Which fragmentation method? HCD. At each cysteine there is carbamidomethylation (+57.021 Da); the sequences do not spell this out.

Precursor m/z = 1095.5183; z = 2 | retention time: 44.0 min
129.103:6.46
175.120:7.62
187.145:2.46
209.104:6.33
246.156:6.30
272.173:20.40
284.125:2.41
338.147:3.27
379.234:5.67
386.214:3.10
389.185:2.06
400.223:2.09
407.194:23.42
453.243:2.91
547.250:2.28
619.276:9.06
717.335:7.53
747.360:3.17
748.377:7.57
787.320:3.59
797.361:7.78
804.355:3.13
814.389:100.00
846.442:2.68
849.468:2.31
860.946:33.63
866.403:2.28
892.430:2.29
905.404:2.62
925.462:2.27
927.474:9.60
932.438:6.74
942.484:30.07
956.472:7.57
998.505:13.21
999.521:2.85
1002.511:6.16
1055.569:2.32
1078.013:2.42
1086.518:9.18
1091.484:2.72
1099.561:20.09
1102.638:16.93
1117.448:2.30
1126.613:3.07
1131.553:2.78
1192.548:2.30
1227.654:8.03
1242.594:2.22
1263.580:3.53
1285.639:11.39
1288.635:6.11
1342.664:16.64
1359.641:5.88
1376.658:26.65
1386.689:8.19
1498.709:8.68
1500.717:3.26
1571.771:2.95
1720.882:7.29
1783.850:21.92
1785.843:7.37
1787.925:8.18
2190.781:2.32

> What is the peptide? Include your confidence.
- KYDPDANTWTALPPMNEAR, very strong

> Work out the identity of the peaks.
y1 = 175.120, y2 = 246.156, y6 = 717.335, y7 = 814.389, y8 = 927.474, y9 = 998.505, y10 = 1099.561, y11 = 1285.639, y12 = 1386.689, y14 = 1571.771, y16 = 1783.850, y16(2+) = 892.430, b3 = 407.194, b5 = 619.276, b7 = 804.355, b8 = 905.404, b9 = 1091.484, b11 = 1263.580, b12 = 1376.658, y7-NH3 = 797.361, b3-H2O = 389.185, precursor-H2O(2+) = 1086.518, int. PDA = 284.125, int. ALPP = 379.234